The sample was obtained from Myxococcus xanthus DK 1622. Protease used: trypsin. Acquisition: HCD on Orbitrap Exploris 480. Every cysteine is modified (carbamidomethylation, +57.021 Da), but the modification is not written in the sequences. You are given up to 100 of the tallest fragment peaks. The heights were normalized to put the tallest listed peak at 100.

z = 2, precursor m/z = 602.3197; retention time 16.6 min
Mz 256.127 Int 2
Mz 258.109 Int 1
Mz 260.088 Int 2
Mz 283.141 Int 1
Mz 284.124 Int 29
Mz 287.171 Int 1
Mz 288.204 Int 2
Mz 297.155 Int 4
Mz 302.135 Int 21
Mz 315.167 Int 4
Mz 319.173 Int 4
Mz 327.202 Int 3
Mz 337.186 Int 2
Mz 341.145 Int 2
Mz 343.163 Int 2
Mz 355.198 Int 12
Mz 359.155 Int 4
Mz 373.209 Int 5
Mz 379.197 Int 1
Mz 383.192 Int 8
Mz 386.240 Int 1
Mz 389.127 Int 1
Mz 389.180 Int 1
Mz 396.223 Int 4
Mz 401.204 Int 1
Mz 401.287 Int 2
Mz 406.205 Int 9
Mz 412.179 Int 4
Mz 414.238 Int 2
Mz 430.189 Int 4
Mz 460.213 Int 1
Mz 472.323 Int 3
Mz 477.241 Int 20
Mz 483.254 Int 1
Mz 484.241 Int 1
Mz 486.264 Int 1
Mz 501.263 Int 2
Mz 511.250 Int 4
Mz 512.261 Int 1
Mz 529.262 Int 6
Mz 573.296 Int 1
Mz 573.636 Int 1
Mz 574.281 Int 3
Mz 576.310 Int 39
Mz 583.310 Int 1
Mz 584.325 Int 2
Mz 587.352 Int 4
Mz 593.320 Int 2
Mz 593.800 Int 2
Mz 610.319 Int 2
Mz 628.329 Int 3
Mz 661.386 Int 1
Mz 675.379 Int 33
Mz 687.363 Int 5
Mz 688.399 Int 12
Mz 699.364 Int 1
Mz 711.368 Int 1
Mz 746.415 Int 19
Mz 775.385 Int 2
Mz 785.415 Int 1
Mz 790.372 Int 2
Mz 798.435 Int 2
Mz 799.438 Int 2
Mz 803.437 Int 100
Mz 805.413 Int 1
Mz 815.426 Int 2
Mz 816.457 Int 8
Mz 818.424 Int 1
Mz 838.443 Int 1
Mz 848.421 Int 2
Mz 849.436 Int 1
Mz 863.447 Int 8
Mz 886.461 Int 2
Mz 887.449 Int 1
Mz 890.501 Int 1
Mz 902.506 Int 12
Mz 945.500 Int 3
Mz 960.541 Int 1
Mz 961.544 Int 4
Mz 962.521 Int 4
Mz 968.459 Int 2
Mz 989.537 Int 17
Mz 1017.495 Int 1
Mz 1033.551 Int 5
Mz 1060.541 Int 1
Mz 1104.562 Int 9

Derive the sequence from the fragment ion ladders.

With a charge of 2+, the precursor at m/z 602.3197 amounts to 1202.625 Da as a neutral molecule.

y series read C-terminus first; origin at water plus a proton (19.018):
y 319.173: +300.155 = residues left unassigned
y 406.205: +87.032 = S
y 477.241: +71.036 = A
y 576.310: +99.069 = V
y 675.379: +99.069 = V
y 746.415: +71.036 = A
y 803.437: +57.022 = G
y 902.506: +99.069 = V
y 989.537: +87.031 = S
y 1104.562: +115.025 = D
Whole peptide (MH+) minus the last y ion: 99.07 = V

b ions: N-terminus first, starting mass one proton (1.007):
b 302.135: +301.128 = residues left unassigned
b 401.204: +99.069 = V
b 529.262: +128.058 = a gap, perhaps Q, or A + G
b 628.329: +99.067 = V
b 798.435: +170.106 = a gap, perhaps A + V, or G + L/I

Combined: VDSVGAVVAS[300.155]. These steps give only the mass of each gap.

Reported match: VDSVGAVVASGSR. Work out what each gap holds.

300.155: GSR, 300.155 by calculation
Calculated mass 1202.626 Da; observed 1202.625 Da.

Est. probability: 99%
Identified fragments: y9 803.437; y6 576.310; y7 675.379; b3-H2O 284.124; b3 302.135; y5 477.241; y8 746.415; y11 989.537; y10 902.506; y4 406.205; y12 1104.562; b4-H2O 383.192; b6 529.262; a4 373.209; b6-H2O 511.250; internal-SVGA 315.167; y3 319.173; internal-DSVG 359.155; b7 628.329; internal-VGAV 327.202; prec-H2O++ 593.320; a6 501.263; b9 798.435; b7-H2O 610.319; b4 401.204; y11-H2O++ 486.264; y5-NH3 460.213; y4-NH3 389.180
Probably co-isolated: GSDEQTDALIR [z=2] - b3 260.088; y2 288.204; b4 389.127; y3 401.287; y4 472.323; y5 587.352; y6 688.399; y7 816.457; y8 945.500